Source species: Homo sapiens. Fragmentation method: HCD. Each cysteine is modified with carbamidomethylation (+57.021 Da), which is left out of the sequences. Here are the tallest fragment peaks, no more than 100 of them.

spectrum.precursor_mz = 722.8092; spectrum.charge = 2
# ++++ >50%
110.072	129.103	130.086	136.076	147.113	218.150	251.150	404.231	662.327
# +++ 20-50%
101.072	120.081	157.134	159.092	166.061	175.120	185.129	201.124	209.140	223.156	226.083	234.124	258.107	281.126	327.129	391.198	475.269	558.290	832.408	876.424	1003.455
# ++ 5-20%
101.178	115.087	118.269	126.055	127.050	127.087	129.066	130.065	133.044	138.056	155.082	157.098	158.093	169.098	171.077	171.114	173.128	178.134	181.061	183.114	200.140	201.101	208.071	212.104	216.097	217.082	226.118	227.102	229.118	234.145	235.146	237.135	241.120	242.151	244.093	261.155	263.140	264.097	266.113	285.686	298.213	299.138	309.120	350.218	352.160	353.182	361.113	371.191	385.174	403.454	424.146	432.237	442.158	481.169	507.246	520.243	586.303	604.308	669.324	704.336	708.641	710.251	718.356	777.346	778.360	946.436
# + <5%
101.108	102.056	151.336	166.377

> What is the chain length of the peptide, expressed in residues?
Number of residues: 13.

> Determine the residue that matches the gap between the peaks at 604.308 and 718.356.
Gap: 114.048 | Match: asparagine (N) | Residue mass: 114.043

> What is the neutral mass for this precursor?
With 1.00728 as the proton mass, (m/z − 1.00728) × 2 = 1443.604 Da.

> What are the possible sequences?
  (pyro)-QNTDGNNNEAWAK - almost certain, 99%

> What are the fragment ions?
ion	m/z
y1 +K	147.113
y2 +A	218.150
y3 +W	404.231
y4 +A	475.269
y5 +E	604.308
y6 +N	718.356
y7 +N	832.408
y8 +N	946.436
y9 +G	1003.455
b2 +(pyro)-QN	226.083
b3 +T	327.129
b4 +D	442.158
y1-H2O	129.103
y1-NH3	130.086
y2-H2O	200.140
y2-NH3	201.124
y5-H2O	586.303
b2-H2O	208.071
b3-H2O	309.120
b4-H2O	424.146
b5-H2O	481.169
b7-NH3	710.251
a3	299.138
immonium Q	101.072
immonium K	101.108
immonium E	102.056
immonium W	159.092